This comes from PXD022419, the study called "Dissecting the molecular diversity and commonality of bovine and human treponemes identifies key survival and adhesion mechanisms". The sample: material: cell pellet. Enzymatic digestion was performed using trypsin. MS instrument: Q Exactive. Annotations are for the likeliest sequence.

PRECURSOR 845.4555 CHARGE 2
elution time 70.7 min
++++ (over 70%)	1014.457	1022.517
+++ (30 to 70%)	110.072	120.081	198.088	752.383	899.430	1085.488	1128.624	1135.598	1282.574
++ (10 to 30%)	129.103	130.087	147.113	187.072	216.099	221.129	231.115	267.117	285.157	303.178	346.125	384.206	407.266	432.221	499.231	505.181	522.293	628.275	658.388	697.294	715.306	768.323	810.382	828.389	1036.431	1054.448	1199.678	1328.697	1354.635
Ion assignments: y2+ at 303.178 | y3+ at 432.221 | y5+ at 658.388 | y9+ at 1128.624 | y11+ at 1328.697 | b2-H2O+ at 231.115 | a2+ at 221.129 | immonium F at 120.081
Candidate: FTIEAGNLWLIEQR
ID confidence: fairly high, 90%
Close rivals: none
Elemental formula: C78H120N20O22 | Mass error: +4.6 ppm | Matched intensity: 17% | Backbone bonds with an ion: 5 of 13 | Neutral mass: 1688.896 Da
Probable second peptide in the scan: FVHDESLADANTVIGNVTEDFIK/3 at m/z 845.42, with y1+ at 147.113 | b3+ at 384.206 | y3+ at 407.266 | b4+ at 499.231 | y4+ at 522.293 | b5+ at 628.275 | b6+ at 715.306 | y6+ at 752.383 | b7+ at 828.389 | b8+ at 899.430 | b9+ at 1014.457 | y9+ at 1022.517 | b10+ at 1085.488 | y10+ at 1135.598